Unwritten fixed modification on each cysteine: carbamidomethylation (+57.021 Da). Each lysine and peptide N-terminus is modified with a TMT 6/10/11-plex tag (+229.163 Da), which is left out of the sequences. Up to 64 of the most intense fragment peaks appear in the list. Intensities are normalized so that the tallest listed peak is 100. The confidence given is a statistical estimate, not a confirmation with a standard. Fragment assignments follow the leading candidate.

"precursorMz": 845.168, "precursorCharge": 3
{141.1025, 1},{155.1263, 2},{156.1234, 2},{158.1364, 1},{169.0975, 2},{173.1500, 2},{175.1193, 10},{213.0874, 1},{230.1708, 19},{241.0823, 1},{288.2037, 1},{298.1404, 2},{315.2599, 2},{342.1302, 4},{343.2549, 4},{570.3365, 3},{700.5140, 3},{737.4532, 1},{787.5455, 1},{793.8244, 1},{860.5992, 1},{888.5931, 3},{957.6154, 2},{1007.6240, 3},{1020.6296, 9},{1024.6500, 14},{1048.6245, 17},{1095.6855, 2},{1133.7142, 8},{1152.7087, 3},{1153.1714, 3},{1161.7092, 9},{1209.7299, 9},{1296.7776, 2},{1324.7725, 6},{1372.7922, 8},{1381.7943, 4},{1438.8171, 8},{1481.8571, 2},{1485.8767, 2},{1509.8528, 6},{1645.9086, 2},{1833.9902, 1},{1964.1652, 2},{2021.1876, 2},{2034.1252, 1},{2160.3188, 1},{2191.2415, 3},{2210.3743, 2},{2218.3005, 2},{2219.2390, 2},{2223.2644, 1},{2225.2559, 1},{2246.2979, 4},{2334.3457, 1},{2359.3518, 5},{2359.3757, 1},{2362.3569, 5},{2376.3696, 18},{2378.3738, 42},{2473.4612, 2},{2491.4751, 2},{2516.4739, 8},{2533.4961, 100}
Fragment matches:
175.12: y_1
288.20: y_2
570.34: y_5
1024.65: y_7
1095.69: y_8
1152.71: y_9
1209.73: y_10
1372.79: y_11
1485.88: y_12
1645.91: y_13
1833.99: y_15
2191.24: y_16
343.25: b_1
700.51: b_2
787.55: b_3
888.59: b_4
1048.62: b_5
1161.71: b_6
1324.77: b_7
1381.79: b_8
1438.82: b_9
1509.85: b_10
1964.17: b_12
2021.19: b_13
2246.30: b_15
2359.38: b_16
1007.62: y_7-NH3
315.26: a_1
860.60: a_4
1020.63: a_5
1133.71: a_6
1296.78: a_7
1481.86: a_10
2218.30: a_15
2533.50: parent
737.45: internal PKGPQ
230.17: whole tag
Best hit: LKSTCIYGGAPKGPQIR
Assignment confidence: firm
Other candidates: none in contention
PTMs: only the fixed ones
Molecular formula: C105[13C]12H196N27[15N]3O29S
Theoretical neutral mass: 2532.4819 Da
Intensity explained: 71%
Cleavages seen: 14 of 16

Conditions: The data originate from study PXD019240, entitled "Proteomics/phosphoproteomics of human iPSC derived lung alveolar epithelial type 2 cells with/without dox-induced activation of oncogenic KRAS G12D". The sample was sourced from Homo sapiens. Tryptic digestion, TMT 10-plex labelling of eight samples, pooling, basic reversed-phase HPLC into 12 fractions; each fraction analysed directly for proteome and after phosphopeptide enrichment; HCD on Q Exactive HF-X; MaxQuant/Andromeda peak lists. Conditions of this sample: strain: iPSC line with NKX2-1 GFP and SFTPC tdTomato reporters; material: iPSC-derived alveolar epithelial type 2 cells; genotype: doxycycline-inducible KRAS G12D in AAVS1; extract: whole proteome; tmt mix: doxycycline vs vehicle. Proteolytic enzyme: trypsin. Instrument of acquisition: Q Exactive HF-X. The software merged each recognised isotope cluster into one peak at charge 1.